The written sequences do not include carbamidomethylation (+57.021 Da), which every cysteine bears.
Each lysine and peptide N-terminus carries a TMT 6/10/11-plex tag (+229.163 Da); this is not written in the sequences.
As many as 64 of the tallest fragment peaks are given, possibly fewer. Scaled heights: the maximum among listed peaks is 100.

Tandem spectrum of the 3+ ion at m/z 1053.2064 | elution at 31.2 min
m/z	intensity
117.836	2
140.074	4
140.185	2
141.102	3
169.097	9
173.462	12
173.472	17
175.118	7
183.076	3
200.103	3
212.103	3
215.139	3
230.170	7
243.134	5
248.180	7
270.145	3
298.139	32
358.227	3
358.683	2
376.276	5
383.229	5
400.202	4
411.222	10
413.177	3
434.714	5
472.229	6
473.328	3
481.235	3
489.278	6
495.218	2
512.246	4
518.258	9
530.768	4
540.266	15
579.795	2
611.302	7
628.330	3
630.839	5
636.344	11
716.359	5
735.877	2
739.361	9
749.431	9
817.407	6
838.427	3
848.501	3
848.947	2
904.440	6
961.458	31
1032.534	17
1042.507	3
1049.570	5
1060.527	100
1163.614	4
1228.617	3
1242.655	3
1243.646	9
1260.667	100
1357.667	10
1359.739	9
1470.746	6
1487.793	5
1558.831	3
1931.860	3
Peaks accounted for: y1 (175.118), y4 (489.278), y5 (636.344), y6 (749.431), y7 (848.501), y9 (1049.570), y10 (1163.614), y11 (1260.667), y11^2 (630.839), y12 (1359.739), y13 (1487.793), y14 (1558.831), b2 (358.227), b3 (518.258), b5 (716.359), b6 (817.407), b7 (904.440), b8 (961.458), b9 (1060.527), b11 (1228.617), b12 (1357.667), b13 (1470.746), y9-NH3 (1032.534), y11-H2O (1242.655), y11-NH3 (1243.646), b9-H2O (1042.507), int PA-CO (141.102), int PA (169.097), int AQ (200.103), int PN (212.103), int EI-CO (215.139), int EI (243.134), int PAE (298.139), int PAEI (411.222), int PNSN (413.177), int PNSNV (512.246), int PAEIE (540.266), int PAEIEA (611.302), cleaved tag (230.170)
ID: GACPTTSGVPAEIEAQVPNSNVIFSNIR
Probability: 99%
Modified residues: only the fixed ones
Calculated monoisotopic mass: 3156.6077 Da
Error: -3.3 ppm
Share of listed intensity explained: 81%
Backbone bonds with an ion: 21 of 27
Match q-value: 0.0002
From protein: Glucanase (CTHT_0031000, G0S477)
Species: Chaetomium thermophilum
Precursor neutral mass: 3156.597 Da
Order not shown by the fragments: G1-A2, P4-T5, P10-A11, S20-N21, S25-I27

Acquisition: The sample is from Thermochaetoides thermophila. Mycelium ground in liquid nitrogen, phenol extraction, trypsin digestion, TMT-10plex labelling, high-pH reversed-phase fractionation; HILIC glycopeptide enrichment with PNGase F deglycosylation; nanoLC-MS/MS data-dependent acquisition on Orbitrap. Recorded for this sample: strain: CGMCC 3.17990; material: mycelium; medium: CCM medium; time: 3 days growth; temperature: 30, 50 and 55 °C mixed in one TMT set; fraction: 15. Protease used: trypsin. Instrument: Q Exactive Plus (fragmentation by HCD).